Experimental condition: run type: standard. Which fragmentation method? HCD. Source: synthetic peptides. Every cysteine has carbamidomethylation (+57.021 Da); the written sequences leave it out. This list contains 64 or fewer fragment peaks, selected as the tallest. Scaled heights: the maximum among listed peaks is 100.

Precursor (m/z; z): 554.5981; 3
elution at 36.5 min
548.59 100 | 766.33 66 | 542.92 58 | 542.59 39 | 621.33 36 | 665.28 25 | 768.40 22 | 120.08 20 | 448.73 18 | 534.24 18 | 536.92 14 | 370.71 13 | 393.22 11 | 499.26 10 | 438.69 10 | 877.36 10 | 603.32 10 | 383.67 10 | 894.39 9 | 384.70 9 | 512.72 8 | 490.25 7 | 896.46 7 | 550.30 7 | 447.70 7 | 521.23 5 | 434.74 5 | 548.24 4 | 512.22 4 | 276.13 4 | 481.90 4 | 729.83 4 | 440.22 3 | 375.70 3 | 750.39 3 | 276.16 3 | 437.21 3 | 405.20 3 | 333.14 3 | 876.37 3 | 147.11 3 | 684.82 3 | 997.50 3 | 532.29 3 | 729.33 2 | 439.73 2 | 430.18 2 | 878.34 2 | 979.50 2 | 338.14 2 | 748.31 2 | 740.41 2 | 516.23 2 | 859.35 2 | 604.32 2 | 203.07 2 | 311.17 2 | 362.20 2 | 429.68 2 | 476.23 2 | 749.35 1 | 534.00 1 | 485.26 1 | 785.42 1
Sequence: EAHVLAFQTMEEEK [almost certain]
Calculated monoisotopic mass: 1660.7767 Da | Matched intensity: 73% | Precursor neutral mass: 1660.772 Da
Fragment annotation: prec-H2O+++ 548.59; y6+ 766.33; b6+ 621.33; y5+ 665.28; b7+ 768.40; F immonium 120.08; b8++ 448.73; y4+ 534.24; b9++ 499.26; y7-H2O++ 438.69; y7-NH3+ 877.36; b6-H2O+ 603.32; y6++ 383.67; y7+ 894.39; b7++ 384.70; y8-NH3++ 512.72; b9-H2O++ 490.25; b8+ 896.46; b5+ 550.30; y7++ 447.70; y8++ 521.23; y9-NH3++ 548.24; y8-H2O++ 512.22; internal FQ 276.13; b8-NH3++ 440.22; b7-H2O++ 375.70; b7-H2O+ 750.39; y2+ 276.16; b4+ 437.21; y3+ 405.20; y5++ 333.14; y7-H2O+ 876.37; y1+ 147.11; b12-H2O++ 684.82; b9+ 997.50; b5-H2O+ 532.29; b8-H2O++ 439.73; b9-H2O+ 979.50; b3+ 338.14; a7+ 740.41; y4-H2O+ 516.23; b6++ 311.17